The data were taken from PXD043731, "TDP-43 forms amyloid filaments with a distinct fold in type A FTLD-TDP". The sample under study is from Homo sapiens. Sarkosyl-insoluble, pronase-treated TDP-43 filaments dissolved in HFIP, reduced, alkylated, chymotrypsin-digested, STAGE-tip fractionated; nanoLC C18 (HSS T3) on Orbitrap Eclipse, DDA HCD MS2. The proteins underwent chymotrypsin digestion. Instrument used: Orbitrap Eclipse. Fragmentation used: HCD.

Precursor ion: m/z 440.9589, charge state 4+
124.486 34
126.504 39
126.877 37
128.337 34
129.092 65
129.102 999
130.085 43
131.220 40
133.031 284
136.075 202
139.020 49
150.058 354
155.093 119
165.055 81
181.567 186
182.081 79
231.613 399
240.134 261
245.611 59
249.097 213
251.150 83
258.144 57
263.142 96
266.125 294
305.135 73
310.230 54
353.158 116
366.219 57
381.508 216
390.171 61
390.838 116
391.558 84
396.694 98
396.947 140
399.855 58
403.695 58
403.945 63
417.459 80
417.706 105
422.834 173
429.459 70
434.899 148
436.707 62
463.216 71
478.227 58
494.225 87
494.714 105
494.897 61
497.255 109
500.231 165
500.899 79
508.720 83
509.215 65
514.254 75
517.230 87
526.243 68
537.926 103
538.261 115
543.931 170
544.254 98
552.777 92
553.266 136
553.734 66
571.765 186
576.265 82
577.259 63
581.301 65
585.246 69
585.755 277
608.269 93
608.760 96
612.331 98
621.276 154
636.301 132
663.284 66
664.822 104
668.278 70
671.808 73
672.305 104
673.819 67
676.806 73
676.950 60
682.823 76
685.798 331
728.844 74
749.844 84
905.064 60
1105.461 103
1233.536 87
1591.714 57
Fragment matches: 150.058 (y1), 685.798 (b11^2+), 266.125 (b2), 585.755 (b9^2+), 249.097 (b2-NH3), 500.231 (b12^3+), 621.276 (b10^2+), 636.301 (y10^2+), 390.838 (b9^3+), 353.158 (b3), 538.261 (b13^3+ isotope), 537.926 (b13^3+), 263.142 (y2), 517.230 (b8^2+), 749.844 (b12^2+), 508.720 (b8-NH3^2+), 436.707 (parent-NH3^4+), 245.611 (b4^2+)
Potential peptides:
  HQSHEEREHAEKLM | 99%
PTMs: none | Formula: C72H113N25O25S | Calculated mass: 1759.8060 Da | Error: +0.3 ppm | Share of listed intensity explained: 27% | Taxon: Homo sapiens | Measured neutral mass: 1759.806 Da | Termini: one end was not made by the enzyme | Residues the ladder does not order: H1-Q2, E5-E8